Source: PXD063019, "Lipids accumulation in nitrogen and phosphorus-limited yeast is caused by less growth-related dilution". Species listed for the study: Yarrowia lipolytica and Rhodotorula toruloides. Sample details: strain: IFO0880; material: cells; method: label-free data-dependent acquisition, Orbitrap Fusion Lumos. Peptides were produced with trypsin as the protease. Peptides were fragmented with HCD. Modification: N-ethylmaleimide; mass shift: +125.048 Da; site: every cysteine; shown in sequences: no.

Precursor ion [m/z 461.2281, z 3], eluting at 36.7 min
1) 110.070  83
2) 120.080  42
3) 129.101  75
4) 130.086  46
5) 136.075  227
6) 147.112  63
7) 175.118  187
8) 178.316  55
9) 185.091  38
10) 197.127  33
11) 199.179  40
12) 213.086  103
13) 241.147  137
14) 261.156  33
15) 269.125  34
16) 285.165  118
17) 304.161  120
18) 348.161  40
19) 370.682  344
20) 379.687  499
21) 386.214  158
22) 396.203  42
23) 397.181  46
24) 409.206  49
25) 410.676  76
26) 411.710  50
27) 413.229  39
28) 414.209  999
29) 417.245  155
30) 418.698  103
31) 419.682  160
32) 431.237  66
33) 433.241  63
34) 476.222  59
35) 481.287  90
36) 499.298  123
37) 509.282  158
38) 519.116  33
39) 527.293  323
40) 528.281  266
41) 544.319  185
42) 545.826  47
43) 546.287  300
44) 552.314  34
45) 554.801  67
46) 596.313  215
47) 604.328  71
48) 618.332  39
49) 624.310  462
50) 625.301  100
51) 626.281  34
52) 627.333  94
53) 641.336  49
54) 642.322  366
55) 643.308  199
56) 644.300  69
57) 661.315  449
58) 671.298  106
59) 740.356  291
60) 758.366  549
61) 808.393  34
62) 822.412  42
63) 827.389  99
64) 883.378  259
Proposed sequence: RAGELN(-17.03)PDELER, 90%
Formula: C57H92N18O22
Calculated monoisotopic mass: 1380.6634 Da
Matched intensity: 67%
Bonds covered: 9 of 11
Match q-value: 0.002
Source protein: 40S ribosomal protein s18 (FGENESH: predicted gene_2.380, A0A061AEQ7)
Measured neutral mass: 1380.662 Da
Residues whose order the peaks leave open: R1-G3
Peak annotations: 175.118 (y1) | 304.161 (y2) | 417.245 (y3) | 546.287 (y4) | 661.315 (y5) | 758.366 (y6) | 379.687 (y6^2) | 285.165 (b3) | 414.209 (b4) | 527.293 (b5) | 624.310 (b6) | 418.698 (b8^2) | 528.281 (y4-H2O) | 643.308 (y5-H2O) | 740.356 (y6-H2O) | 370.682 (y6-H2O^2) | 419.682 (y7-NH3^2) | 476.222 (y8-NH3^2) | 397.181 (b4-NH3) | 509.282 (b5-H2O) | 386.214 (a4) | 499.298 (a5) | 596.313 (a6) | 185.091 (internal-PD-CO) | 213.086 (internal-PD)